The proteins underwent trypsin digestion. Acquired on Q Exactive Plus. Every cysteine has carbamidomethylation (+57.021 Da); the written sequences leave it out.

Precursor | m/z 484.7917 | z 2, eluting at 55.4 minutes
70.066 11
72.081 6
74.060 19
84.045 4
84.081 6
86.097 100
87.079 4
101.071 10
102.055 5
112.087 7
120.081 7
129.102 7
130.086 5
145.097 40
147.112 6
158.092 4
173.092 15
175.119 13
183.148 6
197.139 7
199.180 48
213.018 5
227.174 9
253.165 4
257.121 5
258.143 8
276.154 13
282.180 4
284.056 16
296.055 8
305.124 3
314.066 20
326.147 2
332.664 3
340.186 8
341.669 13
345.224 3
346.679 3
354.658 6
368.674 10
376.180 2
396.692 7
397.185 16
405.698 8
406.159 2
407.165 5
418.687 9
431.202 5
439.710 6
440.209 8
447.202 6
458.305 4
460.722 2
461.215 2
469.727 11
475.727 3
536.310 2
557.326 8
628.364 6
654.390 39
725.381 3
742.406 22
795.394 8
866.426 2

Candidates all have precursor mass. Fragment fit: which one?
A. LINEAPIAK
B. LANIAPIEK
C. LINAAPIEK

C: LINAAPIEK. The b and y ions that match come to 4 for A, 3 for B and 6 for C.

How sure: 0.99
Fragment ions: 147.112 (y1) | 276.154 (y2) | 557.326 (y5) | 628.364 (y6) | 742.406 (y7) | 227.174 (b2) | 129.102 (y1-H2O) | 130.086 (y1-NH3) | 258.143 (y2-H2O) | 725.381 (y7-NH3) | 199.180 (a2) | 257.121 (internal-NAA) | 282.180 (internal-API) | 340.186 (internal-PIE) | 70.066 (immonium P) | 84.045 (immonium E-H2O) | 84.081 (immonium K-NH3) | 86.097 (immonium L/I) | 102.055 (immonium E)